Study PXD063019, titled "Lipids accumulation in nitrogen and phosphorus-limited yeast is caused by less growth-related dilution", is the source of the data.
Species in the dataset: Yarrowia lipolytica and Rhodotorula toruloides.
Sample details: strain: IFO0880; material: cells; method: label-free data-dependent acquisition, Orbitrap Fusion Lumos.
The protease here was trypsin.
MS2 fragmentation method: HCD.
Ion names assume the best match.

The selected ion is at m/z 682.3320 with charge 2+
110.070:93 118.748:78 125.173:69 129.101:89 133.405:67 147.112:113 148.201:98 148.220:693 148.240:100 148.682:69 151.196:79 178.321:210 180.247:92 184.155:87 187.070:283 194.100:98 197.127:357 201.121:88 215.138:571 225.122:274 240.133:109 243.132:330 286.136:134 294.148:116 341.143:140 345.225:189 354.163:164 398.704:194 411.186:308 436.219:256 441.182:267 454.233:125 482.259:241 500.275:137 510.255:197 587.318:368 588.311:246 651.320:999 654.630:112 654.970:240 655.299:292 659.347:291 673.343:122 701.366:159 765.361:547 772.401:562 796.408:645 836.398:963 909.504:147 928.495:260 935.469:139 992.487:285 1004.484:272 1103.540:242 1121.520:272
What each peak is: 129.101 -> y1-H2O, 147.112 -> y1, 187.070 -> internal EG, 215.138 -> a2, 225.122 -> b2-H2O, 243.132 -> b2, 286.136 -> internal EGV, 294.148 -> y2, 354.163 -> b3-H2O, 411.186 -> b4-H2O, 441.182 -> y3, 510.255 -> b5-H2O, 587.318 -> y5-CH4SO, 651.320 -> y5, 701.366 -> y6-CH4SO, 765.361 -> y6, 772.401 -> y7-CH4SO, 836.398 -> y7, 928.495 -> y9-CH4SO, 935.469 -> y8, 992.487 -> y9, 1121.520 -> y10
Match: ELEGVANPIM(ox)M(ox)K
Posterior probability: 0.99
Competing matches: nothing close
Molecular formula: C57H98N14O20S2
Monoisotopic mass: 1362.6523 Da
Error: -2.1 ppm
Share of listed intensity explained: 54%
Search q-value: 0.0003
Protein match: Heat shock protein 70 family (AAT19DRAFT_9983, A0A2T0A1H5)
Taxon: Rhodotorula toruloides
Residues the ladder does not order: E1-L2, P8-I9